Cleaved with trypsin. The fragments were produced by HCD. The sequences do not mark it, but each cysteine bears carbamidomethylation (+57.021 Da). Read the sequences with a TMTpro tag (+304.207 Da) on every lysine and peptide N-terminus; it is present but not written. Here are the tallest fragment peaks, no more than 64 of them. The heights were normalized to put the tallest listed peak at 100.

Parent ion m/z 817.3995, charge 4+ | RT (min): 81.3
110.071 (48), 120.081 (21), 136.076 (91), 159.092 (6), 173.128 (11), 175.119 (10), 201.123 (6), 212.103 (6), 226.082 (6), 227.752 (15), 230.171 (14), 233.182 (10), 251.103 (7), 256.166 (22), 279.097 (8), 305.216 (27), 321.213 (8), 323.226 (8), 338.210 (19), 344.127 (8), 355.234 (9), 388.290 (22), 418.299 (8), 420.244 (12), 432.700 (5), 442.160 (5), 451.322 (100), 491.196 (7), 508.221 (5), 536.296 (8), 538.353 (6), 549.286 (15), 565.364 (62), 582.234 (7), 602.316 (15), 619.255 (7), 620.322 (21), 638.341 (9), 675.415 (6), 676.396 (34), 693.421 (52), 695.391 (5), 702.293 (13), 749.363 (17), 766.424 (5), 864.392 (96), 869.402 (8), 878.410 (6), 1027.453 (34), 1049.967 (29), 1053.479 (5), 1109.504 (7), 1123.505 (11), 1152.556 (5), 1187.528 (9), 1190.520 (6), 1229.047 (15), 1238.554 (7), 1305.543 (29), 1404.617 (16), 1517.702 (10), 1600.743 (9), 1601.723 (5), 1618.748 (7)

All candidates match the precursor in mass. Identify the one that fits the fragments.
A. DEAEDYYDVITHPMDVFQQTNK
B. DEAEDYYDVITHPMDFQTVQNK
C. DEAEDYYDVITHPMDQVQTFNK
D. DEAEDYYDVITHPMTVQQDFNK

Answer: B
The matched b and y ions number 15 for A, 18 for B, 15 for C and 14 for D.

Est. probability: 0.99
Peak identities: 110.071 = immonium H | 120.081 = immonium F | 136.076 = immonium Y | 173.128 = internal TV-CO | 201.123 = internal TV | 251.103 = internal DY-CO | 279.097 = internal DY | 305.216 = whole tag | 344.127 = internal PMD | 420.244 = b1 | 442.160 = internal DYY | 451.322 = y1 | 491.196 = internal PMDF | 549.286 = b2 | 565.364 = y2 | 602.316 = b3-H2O | 619.255 = internal PMDFQ | 620.322 = b3 | 675.415 = y3-H2O | 676.396 = y3-NH3 | 693.421 = y3 | 749.363 = b4 | 864.392 = b5 | 869.402 = b12-H2O^2 | 878.410 = b12^2 | 1027.453 = b6 | 1049.967 = b15^2 | 1123.505 = b16^2 | 1187.528 = b17^2 | 1190.520 = b7 | 1229.047 = b18-H2O^2 | 1305.543 = b8 | 1404.617 = b9 | 1517.702 = b10 | 1600.743 = b11-H2O | 1618.748 = b11